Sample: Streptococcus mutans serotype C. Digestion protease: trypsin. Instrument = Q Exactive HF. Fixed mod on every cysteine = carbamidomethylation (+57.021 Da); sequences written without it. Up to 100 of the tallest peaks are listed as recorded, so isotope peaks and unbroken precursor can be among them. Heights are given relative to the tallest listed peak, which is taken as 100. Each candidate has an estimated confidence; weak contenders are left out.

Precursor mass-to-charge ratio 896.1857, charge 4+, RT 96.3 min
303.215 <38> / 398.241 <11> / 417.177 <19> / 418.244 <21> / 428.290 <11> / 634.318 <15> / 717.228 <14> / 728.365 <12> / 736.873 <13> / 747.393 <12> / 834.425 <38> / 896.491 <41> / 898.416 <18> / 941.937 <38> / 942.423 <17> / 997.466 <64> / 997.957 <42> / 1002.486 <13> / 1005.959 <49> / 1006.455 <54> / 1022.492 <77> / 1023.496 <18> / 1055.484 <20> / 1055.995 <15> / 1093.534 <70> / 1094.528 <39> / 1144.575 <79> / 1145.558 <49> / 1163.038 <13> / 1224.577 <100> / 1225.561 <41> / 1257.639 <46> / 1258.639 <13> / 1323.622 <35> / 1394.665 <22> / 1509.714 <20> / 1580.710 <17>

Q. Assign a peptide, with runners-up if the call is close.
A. IKTENPGFDAALNTVQSSQADAVMAGMSITDDRK
Confidence: secure, 99%

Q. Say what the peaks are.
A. y(11) 1224.577, b(11) 1144.575, y(9) 1022.492, y(10) 1093.534, y(19)-NH3++ 997.466, y(19)++ M+1 1006.455, y(19)++ 1005.959, b(12) 1257.639, y(10) M+1 1094.528, y(2) 303.215, y(7) 834.425, y(18)++ 941.937, y(12) 1323.622, y(13) 1394.665, y(3) 418.244, y(20)++ 1055.484, y(14) 1509.714, internal-PGFD 417.177, y(9) M+1 1023.496, y(17)++ 898.416, y(15) 1580.710, y(5) 634.318, y(20)++ M+1 1055.995, b(9) 1002.486, y(22)++ 1163.038, b(12) M+1 1258.639, b(14)++ 736.873, b(14)-NH3++ 728.365, y(6) 747.393